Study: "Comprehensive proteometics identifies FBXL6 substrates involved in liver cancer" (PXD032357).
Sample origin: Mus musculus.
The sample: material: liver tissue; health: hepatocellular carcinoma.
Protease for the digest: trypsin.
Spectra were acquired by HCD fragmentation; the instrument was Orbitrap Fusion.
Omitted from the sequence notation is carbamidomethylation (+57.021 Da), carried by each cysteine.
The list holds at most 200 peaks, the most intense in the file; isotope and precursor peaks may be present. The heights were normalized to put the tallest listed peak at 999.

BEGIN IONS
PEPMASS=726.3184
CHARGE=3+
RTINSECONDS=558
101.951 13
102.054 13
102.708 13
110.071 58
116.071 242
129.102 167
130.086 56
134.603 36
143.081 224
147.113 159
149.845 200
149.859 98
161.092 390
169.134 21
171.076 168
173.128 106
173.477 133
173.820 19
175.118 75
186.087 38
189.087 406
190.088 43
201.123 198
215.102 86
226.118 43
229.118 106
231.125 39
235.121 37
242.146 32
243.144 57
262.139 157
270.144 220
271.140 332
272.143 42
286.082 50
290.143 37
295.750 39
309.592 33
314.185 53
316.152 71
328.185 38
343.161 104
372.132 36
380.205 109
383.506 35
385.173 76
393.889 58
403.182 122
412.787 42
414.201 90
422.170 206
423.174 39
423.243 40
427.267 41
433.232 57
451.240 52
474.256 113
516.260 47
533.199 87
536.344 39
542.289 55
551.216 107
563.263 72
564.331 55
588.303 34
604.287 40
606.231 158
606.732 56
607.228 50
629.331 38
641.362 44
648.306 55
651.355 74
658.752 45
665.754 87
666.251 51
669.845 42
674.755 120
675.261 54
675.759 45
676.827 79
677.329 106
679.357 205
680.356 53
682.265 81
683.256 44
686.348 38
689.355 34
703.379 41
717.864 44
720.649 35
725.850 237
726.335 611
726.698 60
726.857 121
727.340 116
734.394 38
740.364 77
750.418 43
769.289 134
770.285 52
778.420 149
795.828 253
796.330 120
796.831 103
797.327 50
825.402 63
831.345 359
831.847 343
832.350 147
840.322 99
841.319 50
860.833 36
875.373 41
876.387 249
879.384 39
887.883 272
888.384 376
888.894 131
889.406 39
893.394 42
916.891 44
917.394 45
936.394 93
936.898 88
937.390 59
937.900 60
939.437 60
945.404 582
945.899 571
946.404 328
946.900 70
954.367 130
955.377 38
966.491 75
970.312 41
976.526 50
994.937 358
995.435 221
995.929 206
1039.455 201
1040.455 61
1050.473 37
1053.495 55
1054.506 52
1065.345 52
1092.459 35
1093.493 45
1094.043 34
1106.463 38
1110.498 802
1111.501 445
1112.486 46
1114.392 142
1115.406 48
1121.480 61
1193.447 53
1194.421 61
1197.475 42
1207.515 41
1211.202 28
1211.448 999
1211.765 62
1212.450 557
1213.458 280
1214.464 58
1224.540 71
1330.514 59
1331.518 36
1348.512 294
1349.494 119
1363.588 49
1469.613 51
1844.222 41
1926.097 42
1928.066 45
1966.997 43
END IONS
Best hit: STVDLAK(gg)HPCNASMECDK (99%)
Theoretical neutral mass: 2175.9347 Da; Share of listed intensity explained: 58%; Bond coverage: 16 of 17; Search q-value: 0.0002; Protein: Zinc finger protein 330 (Znf330, Q922H9); Stretches of unproven order: S1-T2
Fragment matches:
m/z 1211.448: y10
m/z 945.404: y15++
m/z 945.899: y15++ isotope
m/z 1212.450: y10 isotope
m/z 189.087: b2
m/z 161.092: a2
m/z 888.384: y14++ isotope
m/z 831.345: y13++
m/z 994.937: y16++
m/z 831.847: y13++ isotope
m/z 946.404: y15++ 2nd isotope
m/z 1348.512: y11
m/z 1213.458: y10 2nd isotope
m/z 887.883: y14++
m/z 795.828: y12++
m/z 995.435: y16++ isotope
m/z 270.144: b3-H2O
m/z 422.170: y3
m/z 995.929: y16++ 2nd isotope
m/z 201.123: int TV
m/z 171.076: b2-H2O
m/z 129.102: y1-H2O
m/z 147.113: y1
m/z 606.231: y10++
m/z 262.139: y2
m/z 832.350: y13++ 2nd isotope
m/z 1114.392: y9
m/z 769.289: y6
m/z 954.367: y8
m/z 403.182: b4
m/z 674.755: y11++
m/z 796.330: y12++ isotope
m/z 380.205: int K(gg)H
m/z 551.216: y4
m/z 229.118: int DL
m/z 173.128: int TV-CO
m/z 796.831: y12++ 2nd isotope
m/z 840.322: y7
m/z 936.394: y15-H2O++
m/z 936.898: y15-H2O++ isotope
m/z 665.754: y11-H2O++
m/z 533.199: y4-H2O
m/z 215.102: int VD
m/z 682.265: y5
m/z 385.173: b4-H2O
m/z 966.491: b8
m/z 316.152: int TVD
m/z 946.900: y15++ 3rd isotope
m/z 1194.421: y10-NH3
m/z 1330.514: y11-H2O
m/z 1214.464: y10 3rd isotope
m/z 110.071: imm H
m/z 606.732: y10++ isotope
m/z 130.086: y1-NH3
m/z 675.261: y11++ isotope
m/z 314.185: int AK(gg)
m/z 1193.447: y10-H2O
m/z 451.240: int AK(gg)H
m/z 666.251: y11-H2O++ isotope
m/z 841.319: y7 isotope
m/z 797.327: y12++ 3rd isotope
m/z 607.228: y10++ 2nd isotope
m/z 516.260: b5
m/z 675.759: y11++ 2nd isotope
m/z 190.088: b2 isotope
m/z 427.267: int LAK(gg)
m/z 879.384: y14-NH3++
m/z 423.174: y3 isotope
m/z 328.185: int VDL
m/z 186.087: int NA
m/z 955.377: y8 isotope
m/z 235.121: int HP
m/z 372.132: int PCN
m/z 1331.518: y11-H2O isotope
m/z 720.649: p-NH3+++
m/z 102.054: imm E